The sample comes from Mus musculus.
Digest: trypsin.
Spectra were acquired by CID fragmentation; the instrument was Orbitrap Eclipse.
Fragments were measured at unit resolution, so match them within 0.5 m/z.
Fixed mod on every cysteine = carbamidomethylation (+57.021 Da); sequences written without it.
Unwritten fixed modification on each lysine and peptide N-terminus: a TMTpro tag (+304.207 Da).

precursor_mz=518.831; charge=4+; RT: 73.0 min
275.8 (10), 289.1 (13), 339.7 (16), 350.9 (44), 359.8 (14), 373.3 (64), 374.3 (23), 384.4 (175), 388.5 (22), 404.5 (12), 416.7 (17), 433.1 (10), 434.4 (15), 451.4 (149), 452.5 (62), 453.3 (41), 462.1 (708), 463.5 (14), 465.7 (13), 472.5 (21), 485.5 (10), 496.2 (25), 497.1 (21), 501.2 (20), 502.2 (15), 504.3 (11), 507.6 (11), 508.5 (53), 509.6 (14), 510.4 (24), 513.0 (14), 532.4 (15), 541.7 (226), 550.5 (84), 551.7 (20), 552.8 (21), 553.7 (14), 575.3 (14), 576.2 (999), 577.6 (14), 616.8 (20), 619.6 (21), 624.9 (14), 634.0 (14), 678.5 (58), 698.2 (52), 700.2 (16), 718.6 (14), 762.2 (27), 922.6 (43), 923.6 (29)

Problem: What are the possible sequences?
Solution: AGVSVKPFQVK
Estimated confidence: 99%
Other candidates: none in contention

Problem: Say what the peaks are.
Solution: 451.4 = y1; 550.5 = y2; 678.5 = y3; 922.6 = y5; 462.1 = y5++; 619.6 = b4; 576.2 = b6++; 698.2 = b8++; 350.9 = b5-H2O++; 452.5 = y1 M+1; 923.6 = y5 M+1